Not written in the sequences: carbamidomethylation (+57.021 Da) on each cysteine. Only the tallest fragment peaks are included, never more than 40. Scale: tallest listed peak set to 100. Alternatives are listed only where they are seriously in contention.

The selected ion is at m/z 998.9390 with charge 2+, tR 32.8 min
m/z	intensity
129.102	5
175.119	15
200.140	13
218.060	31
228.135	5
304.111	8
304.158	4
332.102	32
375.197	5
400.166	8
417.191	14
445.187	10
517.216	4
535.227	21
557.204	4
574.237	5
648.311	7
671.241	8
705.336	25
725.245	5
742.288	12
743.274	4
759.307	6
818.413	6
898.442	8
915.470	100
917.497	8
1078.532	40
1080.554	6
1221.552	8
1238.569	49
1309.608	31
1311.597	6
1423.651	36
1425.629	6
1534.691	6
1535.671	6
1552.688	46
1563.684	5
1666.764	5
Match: GCNIENACYPLGICAER
ID confidence: 99%
Precursor mass error: +1.7 ppm
Backbone bonds with an ion: 15 of 16
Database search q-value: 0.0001
Protein's organism: Homo sapiens
Neutral mass: 1995.863 Da
Fragment annotation:
129.102	5	n/a
175.119	15	y1+
200.140	13	int NI-CO
218.060	31	b2+
228.135	5	int NI
304.111	8	a3+
304.158	4	y2+
332.102	32	b3+
375.197	5	y3+
400.166	8	n/a
417.191	14	a4+
445.187	10	b4+
517.216	4	y4-H2O+
535.227	21	y4+
557.204	4	b5-NH3+
574.237	5	b5+
648.311	7	y5+
671.241	8	b6-NH3+
705.336	25	y6+
725.245	5	n/a
742.288	12	b7-NH3+
743.274	4	n/a
759.307	6	b7+
818.413	6	y7+
898.442	8	y8-NH3+
915.470	100	y8+
917.497	8	n/a
1078.532	40	y9+
1080.554	6	n/a
1221.552	8	y10-NH3+
1238.569	49	y10+
1309.608	31	y11+
1311.597	6	n/a
1423.651	36	y12+
1425.629	6	n/a
1534.691	6	y13-H2O+
1535.671	6	y13-NH3+
1552.688	46	y13+
1563.684	5	n/a
1666.764	5	n/a

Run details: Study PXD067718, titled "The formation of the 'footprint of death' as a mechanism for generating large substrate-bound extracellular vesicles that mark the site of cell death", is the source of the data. The sample is from Homo sapiens. Experimental condition: strain: A431; treatment: BH3-mimetic cocktail (ABT-737 plus S63845); dose: 2.5 µM ABT-737, 0.5 µM S63845. Enzyme: trypsin. Fragmentation was carried out by HCD, with Orbitrap Eclipse as the instrument.